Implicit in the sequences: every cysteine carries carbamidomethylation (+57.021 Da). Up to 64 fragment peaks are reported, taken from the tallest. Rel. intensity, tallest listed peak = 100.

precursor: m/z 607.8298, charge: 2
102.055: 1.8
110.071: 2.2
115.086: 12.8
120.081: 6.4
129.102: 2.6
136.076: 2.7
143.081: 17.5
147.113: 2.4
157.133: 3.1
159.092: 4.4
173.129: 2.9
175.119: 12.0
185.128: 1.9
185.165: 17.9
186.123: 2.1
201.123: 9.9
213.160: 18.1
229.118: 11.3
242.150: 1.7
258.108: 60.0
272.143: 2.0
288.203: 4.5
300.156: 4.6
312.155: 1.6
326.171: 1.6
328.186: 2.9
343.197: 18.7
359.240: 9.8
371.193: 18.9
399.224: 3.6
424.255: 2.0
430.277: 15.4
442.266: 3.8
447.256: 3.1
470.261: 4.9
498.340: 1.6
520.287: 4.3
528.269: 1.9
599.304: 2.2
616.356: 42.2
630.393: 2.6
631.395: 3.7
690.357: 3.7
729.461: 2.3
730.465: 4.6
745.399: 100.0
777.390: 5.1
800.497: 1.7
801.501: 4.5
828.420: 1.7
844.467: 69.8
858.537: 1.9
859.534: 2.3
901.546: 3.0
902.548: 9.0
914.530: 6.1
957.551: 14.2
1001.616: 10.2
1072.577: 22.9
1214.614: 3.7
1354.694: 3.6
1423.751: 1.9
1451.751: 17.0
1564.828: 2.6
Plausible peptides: {"AADLVEWAAIR": "99%"}
Modifications: none
Elemental formula: C55H87N15O16
Monoisotopic mass: 1213.6455 Da
Precursor error: -0.4 ppm
Matched intensity: 79%
Cleavages seen: 9 of 10
Measured neutral mass: 1213.645 Da
Order taken from the database: none
Interpreted peaks: Imm-E (102.06); a2 (115.09); b2 (143.08); internal AI-CO (157.13); Imm-W (159.09); y1 (175.12); internal AI (185.13); internal LV-CO (185.17); internal DL-CO (201.12); internal LV (213.16); internal DL (229.12); b3 (258.11); y2 (288.20); internal ADL (300.16); internal DLV (328.19); a4 (343.20); y3 (359.24); b4 (371.19); internal ADLV (399.22); y4 (430.28); a5 (442.27); b5 (470.26); b6 (599.30); y5 (616.36); y6 (745.40); y7 (844.47); y8 (957.55); y9 (1072.58)

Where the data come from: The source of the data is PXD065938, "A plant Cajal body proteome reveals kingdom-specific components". The biological material was derived from Nicotiana benthamiana. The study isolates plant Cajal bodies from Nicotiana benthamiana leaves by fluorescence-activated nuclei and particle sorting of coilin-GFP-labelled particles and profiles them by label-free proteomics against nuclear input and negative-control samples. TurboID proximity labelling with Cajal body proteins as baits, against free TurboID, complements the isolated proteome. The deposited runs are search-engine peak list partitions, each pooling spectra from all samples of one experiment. Sample details: material: leaf nuclear fractions and isolated Cajal bodies; extract: fluorescence-activated sorted nuclei and particles, crosslink reversed; method: label-free, Orbitrap Exploris 480, top20 HCD; pooled peak list. Proteins were digested with trypsin. Where isotope peaks gave a fragment's charge, it was converted to its singly charged m/z.